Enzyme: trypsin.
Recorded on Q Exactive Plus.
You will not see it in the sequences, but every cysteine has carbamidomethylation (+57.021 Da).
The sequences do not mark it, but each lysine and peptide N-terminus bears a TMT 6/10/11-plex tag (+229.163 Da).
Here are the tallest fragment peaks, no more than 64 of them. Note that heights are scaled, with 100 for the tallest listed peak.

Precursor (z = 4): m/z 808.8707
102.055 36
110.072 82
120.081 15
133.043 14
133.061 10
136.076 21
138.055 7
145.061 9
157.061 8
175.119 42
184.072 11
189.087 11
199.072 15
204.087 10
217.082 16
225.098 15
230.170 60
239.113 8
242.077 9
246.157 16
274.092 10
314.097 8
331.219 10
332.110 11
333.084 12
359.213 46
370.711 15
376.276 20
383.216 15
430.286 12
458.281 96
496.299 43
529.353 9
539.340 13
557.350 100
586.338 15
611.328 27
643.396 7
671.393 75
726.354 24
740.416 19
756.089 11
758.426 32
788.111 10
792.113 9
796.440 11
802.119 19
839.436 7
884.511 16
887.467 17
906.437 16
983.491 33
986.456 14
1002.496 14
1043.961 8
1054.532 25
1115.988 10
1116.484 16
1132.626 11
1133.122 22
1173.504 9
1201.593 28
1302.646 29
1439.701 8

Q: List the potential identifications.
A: EVVNSEDGSDCGDLSHTFAGSLDDLHAR, 0.99

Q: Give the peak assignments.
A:
- 175.12: y1+
- 246.16: y2+
- 383.22: y3+
- 496.30: y4+
- 611.33: y5+
- 726.35: y6+
- 839.44: y7+
- 983.49: y9+
- 1054.53: y10+
- 1201.59: y11+
- 1302.65: y12+
- 1439.70: y13+
- 906.44: y17++
- 986.46: y18++
- 1043.96: y19++
- 1115.99: y21++
- 1173.50: y22++
- 359.21: b1+
- 458.28: b2+
- 557.35: b3+
- 671.39: b4+
- 758.43: b5+
- 887.47: b6+
- 1002.50: b7+
- 539.34: b3-H2O+
- 740.42: b5-H2O+
- 1116.48: b19-H2O++
- 331.22: a1+
- 430.29: a2+
- 529.35: a3+
- 643.40: a4+
- 145.06: internal GS
- 189.09: internal SE-CO
- 199.07: internal SE-H2O
- 217.08: internal SE
- 225.10: internal SH
- 239.11: internal HT
- 314.10: internal SED-H2O
- 332.11: internal SED
- 333.08: internal DCG
- 102.06: E immonium
- 110.07: H immonium
- 120.08: F immonium
- 133.04: C(cam) immonium
- 230.17: tag ion

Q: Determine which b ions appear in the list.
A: b1, b2, b3, b4, b5, b6 and b7.